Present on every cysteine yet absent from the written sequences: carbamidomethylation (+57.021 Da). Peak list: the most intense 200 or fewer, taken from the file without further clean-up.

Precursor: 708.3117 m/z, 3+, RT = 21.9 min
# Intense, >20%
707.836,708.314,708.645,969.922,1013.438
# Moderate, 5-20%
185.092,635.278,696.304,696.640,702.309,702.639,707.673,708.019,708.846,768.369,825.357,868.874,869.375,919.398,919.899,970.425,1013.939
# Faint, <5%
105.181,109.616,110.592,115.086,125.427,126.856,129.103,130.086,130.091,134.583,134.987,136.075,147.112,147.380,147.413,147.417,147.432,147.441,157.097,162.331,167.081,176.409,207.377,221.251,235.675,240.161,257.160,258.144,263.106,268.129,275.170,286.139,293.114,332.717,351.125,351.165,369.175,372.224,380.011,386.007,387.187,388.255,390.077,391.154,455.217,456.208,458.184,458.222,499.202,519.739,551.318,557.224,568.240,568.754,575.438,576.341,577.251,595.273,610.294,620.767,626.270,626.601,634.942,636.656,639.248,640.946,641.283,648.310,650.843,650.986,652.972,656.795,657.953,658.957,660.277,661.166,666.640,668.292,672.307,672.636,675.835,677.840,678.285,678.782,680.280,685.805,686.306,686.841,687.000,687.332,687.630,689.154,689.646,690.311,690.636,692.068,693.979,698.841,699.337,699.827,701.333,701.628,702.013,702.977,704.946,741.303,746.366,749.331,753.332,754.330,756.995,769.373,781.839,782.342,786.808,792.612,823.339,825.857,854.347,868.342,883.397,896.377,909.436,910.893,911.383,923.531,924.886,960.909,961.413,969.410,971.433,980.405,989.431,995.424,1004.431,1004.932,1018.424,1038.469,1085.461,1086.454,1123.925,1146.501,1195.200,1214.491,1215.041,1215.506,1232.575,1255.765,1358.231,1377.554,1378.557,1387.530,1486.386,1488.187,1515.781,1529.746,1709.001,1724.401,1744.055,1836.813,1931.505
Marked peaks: 147.112 (y1); 275.170 (y2); 388.255 (y3); 551.318 (y4); 768.369 (y6); 883.397 (y7); 1085.461 (y9); 1214.491 (y10); 1377.554 (y11); 753.332 (y12++); 781.839 (y13++); 825.357 (y14++); 868.874 (y15++); 919.398 (y16++); 969.922 (y17++); 1013.438 (y18++); 185.092 (b2); 286.139 (b3); 387.187 (b4); 746.366 (b8); 909.436 (b9); 455.217 (b9++); 1038.469 (b10); 519.739 (b10++); 577.251 (b11++); 620.767 (b12++); 678.285 (b13++); 786.808 (b15++); 868.342 (b16++); 924.886 (b17++); 129.103 (y1-H2O); 130.086 (y1-NH3); 257.160 (y2-H2O); 680.280 (y11-H2O++); 910.893 (y16-NH3++); 960.909 (y17-H2O++); 961.413 (y17-NH3++); 1004.431 (y18-H2O++); 167.081 (b2-H2O); 268.129 (b3-H2O); 369.175 (b4-H2O); 456.208 (b5-H2O); 980.405 (b18-NH3++); 157.097 (a2); 258.144 (a3); 702.309 (parent-H2O+++); 708.314 (parent+++); 293.114 (int. YE); 136.075 (immonium Y); 678.782 (b13++ 13C); 702.639 (parent-H2O+++ 13C); 702.977 (parent-H2O+++ 13C2); 708.645 (parent+++ 13C); 769.373 (y6 13C); 782.342 (y13++ 13C); 825.857 (y14++ 13C); 869.375 (y15++ 13C); 919.899 (y16++ 13C); 970.425 (y17++ 13C); 1004.932 (y18-H2O++ 13C); 1013.939 (y18++ 13C); 1378.557 (y11 13C)
Call: PSTTSSGKYEDSDGCYLQK (almost certain, 99%)
Chemical formula: C88H135N23O36S
Calculated monoisotopic mass: 2121.9161 Da
Precursor mass error: -1.3 ppm
Cleavages seen: 17 of 18
Observed mass: 2121.913 Da
Stretches of unproven order: G14-C15

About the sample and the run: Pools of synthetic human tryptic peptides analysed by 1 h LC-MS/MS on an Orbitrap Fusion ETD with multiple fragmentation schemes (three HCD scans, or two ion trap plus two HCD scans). Conditions of this sample: run type: standard. The peptide ions were fragmented by HCD. The sample consists of synthetic peptides.